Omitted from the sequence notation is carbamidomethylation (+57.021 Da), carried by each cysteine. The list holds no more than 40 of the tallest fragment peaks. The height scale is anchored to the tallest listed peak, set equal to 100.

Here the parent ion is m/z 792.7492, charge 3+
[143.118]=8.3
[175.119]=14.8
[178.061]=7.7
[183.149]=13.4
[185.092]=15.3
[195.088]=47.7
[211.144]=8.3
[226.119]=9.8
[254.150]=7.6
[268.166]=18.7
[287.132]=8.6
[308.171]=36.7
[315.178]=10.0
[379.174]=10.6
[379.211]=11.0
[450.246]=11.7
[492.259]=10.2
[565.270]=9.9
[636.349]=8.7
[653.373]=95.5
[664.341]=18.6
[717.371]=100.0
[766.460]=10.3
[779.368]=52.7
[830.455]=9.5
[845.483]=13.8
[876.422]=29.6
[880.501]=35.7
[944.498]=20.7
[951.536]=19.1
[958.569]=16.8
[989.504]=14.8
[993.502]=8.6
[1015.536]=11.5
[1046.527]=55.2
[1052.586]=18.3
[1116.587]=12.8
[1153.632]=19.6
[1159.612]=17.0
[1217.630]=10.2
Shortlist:
1) GHLAADVDPLGITTANLPQLGM[+15.9949]R, 99%
Modifications: oxidation on M22 | Elemental formula: C102H170N30O33S | Monoisotopic mass: 2375.2267 Da | Precursor error: -0.4 ppm | Intensity explained: 90% | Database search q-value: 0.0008 | Residues the ladder does not order: G1-H2, P18-Q19, G21-M22
Peak identities:
[143.118]=8.3 [unknown]
[175.119]=14.8 [y1]
[178.061]=7.7 [unknown]
[183.149]=13.4 [int. PL-CO]
[185.092]=15.3 [unknown]
[195.088]=47.7 [b2]
[211.144]=8.3 [int. PL]
[226.119]=9.8 [int. PQ]
[254.150]=7.6 [unknown]
[268.166]=18.7 [int. PLG]
[287.132]=8.6 [unknown]
[308.171]=36.7 [b3]
[315.178]=10.0 [y3-CH4SO]
[379.174]=10.6 [y3]
[379.211]=11.0 [b4]
[450.246]=11.7 [b5]
[492.259]=10.2 [y4]
[565.270]=9.9 [b6]
[636.349]=8.7 [a7]
[653.373]=95.5 [y6-CH4SO]
[664.341]=18.6 [b7]
[717.371]=100.0 [y6]
[766.460]=10.3 [y7-CH4SO]
[779.368]=52.7 [b8]
[830.455]=9.5 [y7]
[845.483]=13.8 [unknown]
[876.422]=29.6 [b9]
[880.501]=35.7 [y8-CH4SO]
[944.498]=20.7 [y8]
[951.536]=19.1 [y9-CH4SO]
[958.569]=16.8 [unknown]
[989.504]=14.8 [b10]
[993.502]=8.6 [unknown]
[1015.536]=11.5 [y9]
[1046.527]=55.2 [b11]
[1052.586]=18.3 [y10-CH4SO]
[1116.587]=12.8 [y10]
[1153.632]=19.6 [y11-CH4SO]
[1159.612]=17.0 [b12]
[1217.630]=10.2 [y11]

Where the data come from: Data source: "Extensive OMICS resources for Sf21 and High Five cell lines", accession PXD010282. The study covers Spodoptera frugiperda and Trichoplusia ni. Experimental condition: strain: Sf21; material: cells; extract: tryptic peptides, high pH reversed-phase prefractionated; method: MaxQuant Andromeda peak list, HCD FTMS. Proteins were digested with trypsin. These are deconvoluted peaks, so an ion of higher charge, the precursor included, can appear at its 1+ m/z.